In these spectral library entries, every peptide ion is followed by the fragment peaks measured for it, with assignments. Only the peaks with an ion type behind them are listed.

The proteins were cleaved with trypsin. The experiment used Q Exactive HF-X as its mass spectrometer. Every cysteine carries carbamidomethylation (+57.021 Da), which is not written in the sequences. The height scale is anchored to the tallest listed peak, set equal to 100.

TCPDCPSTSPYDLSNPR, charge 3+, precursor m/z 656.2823
961.474 <100> = y8
701.357 <62> = y6
136.076 <55> = imm. Y
586.330 <50> = y5
864.421 <42> = y7
262.086 <42> = b2
373.118 <37> = int(CPD)
175.119 <33> = y1
473.247 <30> = y4
481.240 <28> = y8(2+)
634.196 <27> = b5
272.172 <23> = y2
376.149 <22> = int(PYD)
1048.506 <18> = y9
234.091 <16> = a2
345.122 <12> = int(CPS)
133.043 <11> = imm. C(cam)
255.146 <11> = y2-17
1149.553 <10> = y10
ID confidence: almost certain